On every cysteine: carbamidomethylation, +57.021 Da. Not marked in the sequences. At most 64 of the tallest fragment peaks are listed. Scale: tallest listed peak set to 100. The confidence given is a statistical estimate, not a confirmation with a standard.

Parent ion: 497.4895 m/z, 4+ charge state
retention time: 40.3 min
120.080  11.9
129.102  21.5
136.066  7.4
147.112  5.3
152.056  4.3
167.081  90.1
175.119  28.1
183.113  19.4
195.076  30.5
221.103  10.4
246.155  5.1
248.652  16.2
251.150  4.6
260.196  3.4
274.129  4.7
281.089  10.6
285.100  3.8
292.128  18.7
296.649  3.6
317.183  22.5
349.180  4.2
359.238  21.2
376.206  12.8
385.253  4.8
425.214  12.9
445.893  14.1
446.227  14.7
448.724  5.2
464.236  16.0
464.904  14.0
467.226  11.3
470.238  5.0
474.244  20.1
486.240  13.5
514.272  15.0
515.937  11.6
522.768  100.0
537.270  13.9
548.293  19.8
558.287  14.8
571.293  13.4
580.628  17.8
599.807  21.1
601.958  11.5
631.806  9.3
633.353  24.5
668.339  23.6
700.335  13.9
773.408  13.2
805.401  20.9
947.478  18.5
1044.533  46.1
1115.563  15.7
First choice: LS(+79.97)PPLHM(+15.99)APGAGEHHLAR
Match probability: 99%
Modified residues: phosphorylation on S2 and oxidation on M7 | Theoretical neutral mass: 1985.9295 Da | Error: -0.3 ppm | Protein match: RNA-binding protein MEX3B (MEX3B, Q6ZN04) | Order not fixed by the main ion series: L1-S2, P4-L5, G10-E13
Marked peaks:
175.119 y1
183.113 b2-H3PO4
246.155 y2
248.652 y4(2+)
251.150 internal LH
281.089 b2
285.100 internal HM(+15.99)
317.183 y5(2+)
359.238 y3
467.226 y13(3+)
474.244 y9(2+)
522.768 y10(2+)
537.270 y15(3+)
558.287 y11(2+)
599.807 y12-CH4SO(2+)
631.806 y12(2+)
633.353 y5
668.339 y13-CH4SO(2+)
700.335 y13(2+)
773.408 y15-CH4SO(2+)
805.401 y15(2+)
947.478 y9
1044.533 y10
1115.563 y11

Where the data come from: Sample origin: Homo sapiens. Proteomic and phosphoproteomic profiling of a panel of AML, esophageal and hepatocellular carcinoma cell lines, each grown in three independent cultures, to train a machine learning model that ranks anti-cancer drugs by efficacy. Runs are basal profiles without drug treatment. The sample: material: cancer cell line. The sample was digested using trypsin. Mass spectrometer used: Q Exactive Plus.